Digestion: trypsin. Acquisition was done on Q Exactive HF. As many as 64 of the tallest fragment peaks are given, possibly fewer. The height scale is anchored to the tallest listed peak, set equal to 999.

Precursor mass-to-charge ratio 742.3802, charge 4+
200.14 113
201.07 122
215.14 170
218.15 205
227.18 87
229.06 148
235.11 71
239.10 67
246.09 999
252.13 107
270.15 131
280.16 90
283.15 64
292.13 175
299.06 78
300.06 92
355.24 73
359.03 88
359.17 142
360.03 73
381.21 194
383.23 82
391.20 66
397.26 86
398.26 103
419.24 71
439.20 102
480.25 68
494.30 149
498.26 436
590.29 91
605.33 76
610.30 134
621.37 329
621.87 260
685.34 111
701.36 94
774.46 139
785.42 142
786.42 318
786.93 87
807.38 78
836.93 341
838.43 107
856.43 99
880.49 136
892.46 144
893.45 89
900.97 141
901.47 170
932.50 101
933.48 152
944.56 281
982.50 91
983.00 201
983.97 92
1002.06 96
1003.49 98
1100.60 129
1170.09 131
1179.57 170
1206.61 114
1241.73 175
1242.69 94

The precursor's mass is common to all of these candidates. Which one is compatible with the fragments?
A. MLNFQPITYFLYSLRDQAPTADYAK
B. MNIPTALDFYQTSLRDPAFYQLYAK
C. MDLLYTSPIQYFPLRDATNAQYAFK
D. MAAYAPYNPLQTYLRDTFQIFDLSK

Result: B, MNIPTALDFYQTSLRDPAFYQLYAK.

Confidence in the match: very high, 99%
Interpreted peaks: 200.14 y2-18 | 218.15 y2 | 229.06 b2-17 | 235.11 internal-YA | 246.09 b2 | 252.13 internal-PTA-18 | 270.15 internal-PTA | 292.13 internal-YQ | 359.17 b3 | 381.21 y3 | 383.23 internal-IPTA | 439.20 b4-17 | 494.30 y4 | 498.26 internal-PTALD | 605.33 y5-17 | 610.30 b6-18 | 785.42 y6 | 786.42 y13^2 | 836.93 y14^2 | 838.43 b8-18 | 856.43 b8 | 892.46 y15-17^2 | 900.97 y15^2 | 901.47 y15^2+i | 932.50 y7 | 982.50 b17^2 | 983.00 b17^2+i | 1003.49 b9 | 1100.60 y9 | 1170.09 y19^2